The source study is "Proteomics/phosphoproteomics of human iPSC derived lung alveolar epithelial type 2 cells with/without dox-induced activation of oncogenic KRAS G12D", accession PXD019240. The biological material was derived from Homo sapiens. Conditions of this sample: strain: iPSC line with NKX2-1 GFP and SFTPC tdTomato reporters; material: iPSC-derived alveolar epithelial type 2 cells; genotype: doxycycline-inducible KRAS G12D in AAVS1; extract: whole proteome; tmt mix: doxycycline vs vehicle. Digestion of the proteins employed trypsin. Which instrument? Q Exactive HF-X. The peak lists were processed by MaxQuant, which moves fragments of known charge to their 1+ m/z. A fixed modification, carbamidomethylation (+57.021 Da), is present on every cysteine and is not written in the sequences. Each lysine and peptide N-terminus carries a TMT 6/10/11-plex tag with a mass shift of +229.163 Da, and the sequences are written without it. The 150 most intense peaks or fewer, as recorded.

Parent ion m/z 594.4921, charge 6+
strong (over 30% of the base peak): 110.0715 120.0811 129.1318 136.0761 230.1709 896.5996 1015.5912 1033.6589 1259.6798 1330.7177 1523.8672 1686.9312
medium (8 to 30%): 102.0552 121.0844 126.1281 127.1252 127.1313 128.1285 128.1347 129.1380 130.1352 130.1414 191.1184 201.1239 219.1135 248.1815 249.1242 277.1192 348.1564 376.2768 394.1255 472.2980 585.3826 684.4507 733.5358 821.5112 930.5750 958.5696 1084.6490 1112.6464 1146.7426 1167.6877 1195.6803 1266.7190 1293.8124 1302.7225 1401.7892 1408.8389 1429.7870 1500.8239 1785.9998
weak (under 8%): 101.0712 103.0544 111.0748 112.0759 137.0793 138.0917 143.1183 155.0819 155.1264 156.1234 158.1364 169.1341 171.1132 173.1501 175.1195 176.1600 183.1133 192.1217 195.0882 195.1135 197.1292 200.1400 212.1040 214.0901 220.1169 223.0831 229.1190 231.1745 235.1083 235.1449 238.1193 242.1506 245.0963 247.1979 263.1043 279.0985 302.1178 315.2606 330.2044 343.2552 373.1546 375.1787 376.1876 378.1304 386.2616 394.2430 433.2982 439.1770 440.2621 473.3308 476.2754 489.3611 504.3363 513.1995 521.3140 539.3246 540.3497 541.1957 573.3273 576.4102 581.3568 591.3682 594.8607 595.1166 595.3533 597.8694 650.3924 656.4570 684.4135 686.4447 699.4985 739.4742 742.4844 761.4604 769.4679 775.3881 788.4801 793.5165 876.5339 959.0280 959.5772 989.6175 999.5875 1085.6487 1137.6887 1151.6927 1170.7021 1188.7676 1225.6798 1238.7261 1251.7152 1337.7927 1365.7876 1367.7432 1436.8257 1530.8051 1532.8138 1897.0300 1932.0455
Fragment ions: 376.28 is y1 | 733.54 is y2 | 896.60 is y3 | 1033.66 is y4 | 1146.74 is y5 | 1293.81 is y6 | 1408.84 is y7 | 1523.87 is y8 | 1686.93 is y9 | 1786.00 is y10 | 343.26 is b1 | 472.30 is b2 | 585.38 is b3 | 684.45 is b4 | 821.51 is b5 | 958.57 is b6 | 1015.59 is b7 | 1112.65 is b8 | 1259.68 is b9 | 1330.72 is b10 | 1429.79 is b11 | 1500.82 is b12 | 1897.03 is y11-H2O | 1195.68 is b9-CH4SO | 1266.72 is b10-CH4SO | 1365.79 is b11-CH4SO | 1436.83 is b12-CH4SO | 315.26 is a1 | 656.46 is a4 | 793.52 is a5 | 930.58 is a6 | 1084.65 is a8 | 1302.72 is a10 | 1401.79 is a11 | 143.12 is internal AV-CO | 155.08 is internal GP | 171.11 is internal AV | 191.12 is internal AF-CO | 195.09 is internal HG | 201.12 is internal EV-CO | 219.11 is internal AF | 229.12 is internal EV | 235.11 is internal DF-CO | 242.15 is internal AVA | 245.10 is internal PM(ox) | 249.12 is internal FE-CO | 263.10 is internal DF | 277.12 is internal FE | 279.10 is internal YD | 302.12 is internal GPM(ox) | 348.16 is internal AFE | 373.15 is internal GPM(ox)A | 376.19 is internal FEV | 378.13 is internal DDF | 394.13 is internal YDD | 439.18 is internal HGPM(ox) | 541.20 is internal YDDF | 102.06 is imm. E | 110.07 is imm. H | 120.08 is imm. F | 136.08 is imm. Y | 230.17 is whole tag | 126.13 is reporter | 127.13 is reporter | 127.13 is reporter | 128.13 is reporter | 128.13 is reporter | 129.13 is reporter | 129.14 is reporter | 130.14 is reporter | 130.14 is reporter | 111.07 is imm. H M+1 | 121.08 is imm. F M+1 | 137.08 is imm. Y M+1 | 192.12 is internal AF-CO M+1 | 220.12 is internal AF M+1 | 231.17 is whole tag M+1 | 959.58 is b6 M+1 | 1085.65 is a8 M+1
Best hit: LELVHHGPM(ox)AVAFEVYDDFLHYKK 99%
PTMs: oxidation on M9 | Molecular formula: C159[13C]12H256N35[15N]3O42S | Precursor error: -0.3 ppm | Intensity explained: 86% | Measured neutral mass: 3560.909 Da | Residues whose order the peaks leave open: F13-E14